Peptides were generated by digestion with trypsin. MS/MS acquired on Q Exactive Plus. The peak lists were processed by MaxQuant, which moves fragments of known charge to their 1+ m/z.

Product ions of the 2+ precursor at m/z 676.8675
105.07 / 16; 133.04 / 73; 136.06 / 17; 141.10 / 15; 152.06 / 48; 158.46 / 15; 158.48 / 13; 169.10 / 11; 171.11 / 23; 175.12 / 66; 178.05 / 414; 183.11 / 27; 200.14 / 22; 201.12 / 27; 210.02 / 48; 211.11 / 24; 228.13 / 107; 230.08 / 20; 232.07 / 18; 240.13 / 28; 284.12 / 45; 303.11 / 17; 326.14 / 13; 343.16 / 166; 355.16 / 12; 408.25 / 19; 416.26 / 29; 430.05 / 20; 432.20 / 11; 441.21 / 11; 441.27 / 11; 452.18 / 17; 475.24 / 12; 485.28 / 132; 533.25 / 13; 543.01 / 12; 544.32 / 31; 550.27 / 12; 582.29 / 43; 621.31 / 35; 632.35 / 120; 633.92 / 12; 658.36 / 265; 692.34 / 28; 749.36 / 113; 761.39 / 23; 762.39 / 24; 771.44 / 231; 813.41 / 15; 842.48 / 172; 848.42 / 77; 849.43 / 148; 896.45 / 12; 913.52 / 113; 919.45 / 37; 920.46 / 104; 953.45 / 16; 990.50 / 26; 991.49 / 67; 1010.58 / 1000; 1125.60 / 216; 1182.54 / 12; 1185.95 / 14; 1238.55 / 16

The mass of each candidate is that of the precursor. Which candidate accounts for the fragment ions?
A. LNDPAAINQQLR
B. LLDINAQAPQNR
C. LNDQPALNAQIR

A (LNDPAAINQQLR). Ion types: b and y; matched: 12 for A, 1 for B and 6 for C.

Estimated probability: 0.99
Matched peaks:
- y1 +R, 175.12
- y3 +QL, 416.26
- y4 +Q, 544.32
- y5 +N, 658.36
- y6 +I, 771.44
- y7 +A, 842.48
- y8 +A, 913.52
- y9 +P, 1010.58
- y10 +D, 1125.60
- b2 +LN, 228.13
- b3 +D, 343.16
- b6 +PAA, 582.29
- b2-NH3, 211.11
- b3-NH3, 326.14
- b9-H2O, 919.45
- a2, 200.14
- internal-PA-CO, 141.10
- internal-PA, 169.10
- internal-ND, 230.08
- internal-PAA, 240.13
- internal-DPA, 284.12
- internal-DPAA, 355.16